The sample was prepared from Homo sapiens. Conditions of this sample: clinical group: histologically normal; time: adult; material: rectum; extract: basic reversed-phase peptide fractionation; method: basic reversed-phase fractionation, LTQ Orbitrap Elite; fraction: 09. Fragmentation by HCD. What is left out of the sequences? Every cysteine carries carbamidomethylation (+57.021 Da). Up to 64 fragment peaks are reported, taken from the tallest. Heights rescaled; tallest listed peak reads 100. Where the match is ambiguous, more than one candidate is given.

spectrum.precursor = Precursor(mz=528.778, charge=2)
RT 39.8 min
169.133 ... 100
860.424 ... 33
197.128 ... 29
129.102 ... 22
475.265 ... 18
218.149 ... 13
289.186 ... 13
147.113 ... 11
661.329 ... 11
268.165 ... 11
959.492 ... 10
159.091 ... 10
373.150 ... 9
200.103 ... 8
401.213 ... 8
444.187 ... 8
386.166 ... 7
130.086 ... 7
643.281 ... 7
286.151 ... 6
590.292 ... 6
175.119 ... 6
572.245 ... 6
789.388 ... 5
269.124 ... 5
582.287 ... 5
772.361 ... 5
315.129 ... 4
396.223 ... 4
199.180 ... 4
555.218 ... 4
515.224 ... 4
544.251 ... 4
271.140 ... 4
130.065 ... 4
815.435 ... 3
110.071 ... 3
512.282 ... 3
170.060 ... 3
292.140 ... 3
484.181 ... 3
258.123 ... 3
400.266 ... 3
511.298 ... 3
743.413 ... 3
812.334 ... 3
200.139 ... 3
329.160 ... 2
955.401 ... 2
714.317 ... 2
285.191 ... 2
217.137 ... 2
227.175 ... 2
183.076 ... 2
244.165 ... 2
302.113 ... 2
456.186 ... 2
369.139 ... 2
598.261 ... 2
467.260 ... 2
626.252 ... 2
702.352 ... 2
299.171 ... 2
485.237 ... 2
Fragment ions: 147.113 is y1 +K; 218.149 is y2 +A; 289.186 is y3 +A; 475.265 is y4 +W; 590.292 is y5 +D; 661.329 is y6 +A; 789.388 is y7 +Q; 860.424 is y8 +A; 959.492 is y9 +V; 197.128 is b2 +PV; 268.165 is b3 +A; 396.223 is b4 +Q; 467.260 is b5 +A; 582.287 is b6 +D; 129.102 is y1-H2O; 130.086 is y1-NH3; 200.139 is y2-H2O; 772.361 is y7-NH3; 169.133 is a2; 200.103 is internal AQ; 258.123 is internal WA; 271.140 is internal AQA; 299.171 is internal VAQ; 302.113 is internal DW; 315.129 is internal QAD; 329.160 is internal WAA; 373.150 is internal ADW; 386.166 is internal AQAD; 444.187 is internal ADWA; 159.091 is immonium W
Interpretation: PVAQADWAAK, very strong
Modified residues: none
Explained intensity: 77%
Cleavages seen: 9 of 9
Measured neutral mass: 1055.541 Da
Order not shown by the fragments: none